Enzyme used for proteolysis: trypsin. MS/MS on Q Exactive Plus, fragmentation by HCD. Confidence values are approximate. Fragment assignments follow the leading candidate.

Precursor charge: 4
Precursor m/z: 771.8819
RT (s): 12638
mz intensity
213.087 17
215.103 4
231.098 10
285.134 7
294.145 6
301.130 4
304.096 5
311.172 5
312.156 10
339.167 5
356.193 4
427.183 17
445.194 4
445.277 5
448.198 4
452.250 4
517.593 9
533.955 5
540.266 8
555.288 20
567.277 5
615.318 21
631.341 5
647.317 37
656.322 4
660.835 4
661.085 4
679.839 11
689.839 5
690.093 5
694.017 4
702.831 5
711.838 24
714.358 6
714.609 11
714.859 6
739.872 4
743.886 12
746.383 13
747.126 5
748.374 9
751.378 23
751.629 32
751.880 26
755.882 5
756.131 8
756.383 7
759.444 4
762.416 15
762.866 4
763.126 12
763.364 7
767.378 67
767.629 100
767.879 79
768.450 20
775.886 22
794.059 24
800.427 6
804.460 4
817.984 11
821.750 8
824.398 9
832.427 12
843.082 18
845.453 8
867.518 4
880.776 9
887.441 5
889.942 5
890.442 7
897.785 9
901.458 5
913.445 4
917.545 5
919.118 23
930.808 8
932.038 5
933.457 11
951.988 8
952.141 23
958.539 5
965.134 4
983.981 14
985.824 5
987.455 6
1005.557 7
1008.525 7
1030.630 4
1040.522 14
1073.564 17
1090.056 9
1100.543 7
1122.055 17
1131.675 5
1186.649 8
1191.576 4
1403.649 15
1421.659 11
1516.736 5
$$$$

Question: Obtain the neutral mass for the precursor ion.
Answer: The neutral mass is 3083.498 Da, from (m/z − 1.00728) × 4.

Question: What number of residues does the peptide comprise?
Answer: The peptide is 25 residues long.

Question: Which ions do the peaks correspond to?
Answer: 213.09 = b2-H2O, 215.10 = internal VD, 231.10 = b2, 285.13 = internal FH, 301.13 = internal HY, 312.16 = b3-H2O, 427.18 = b4-H2O, 445.19 = b4, 448.20 = internal FHY, 517.59 = y12^3+, 540.27 = b5-H2O, 555.29 = y13^3+, 615.32 = y10-CH4SO^2+, 631.34 = y5, 647.32 = y10^2+, 656.32 = y16^3+, 679.84 = y11-CH4SO^2+, 694.02 = y17^3+, 702.83 = y11-H2O^2+, 711.84 = y11^2+, 714.36 = y23^4+, 714.61 = y23^4+ iso1, 714.86 = y23^4+ iso2, 743.89 = y12-CH4SO^2+, 748.37 = y18^3+, 755.88 = precursor-CH4SO^4+, 756.13 = precursor-CH4SO^4+ iso1, 756.38 = precursor-CH4SO^4+ iso2, 767.38 = precursor-H2O^4+, 767.63 = precursor-NH3^4+, 767.88 = b13^2+, 775.89 = y12^2+, 794.06 = y19^3+, 800.43 = y13-CH4SO^2+, 824.40 = b7-H2O, 832.43 = y13^2+, 843.08 = y20^3+, 880.78 = y21^3+, 887.44 = b15-H2O^2+, 889.94 = y14^2+, 890.44 = y14^2+ iso1, 901.46 = y15-CH4SO^2+, 919.12 = y22^3+, 933.46 = y15^2+, 951.99 = y16-CH4SO^2+, 952.14 = y23^3+, 983.98 = y16^2+, 985.82 = y24^3+, 987.46 = b8-H2O, 1008.53 = y17-CH4SO^2+, 1040.52 = y17^2+, 1090.06 = y18-CH4SO^2+, 1100.54 = b9-H2O, 1122.06 = y18^2+, 1403.65 = b12-H2O, 1421.66 = b12, 1516.74 = b13-H2O

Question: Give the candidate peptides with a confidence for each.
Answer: {"ETVDLFHYLTSDIKEPFM(ox)RDELVDR": "almost certain, 99%"}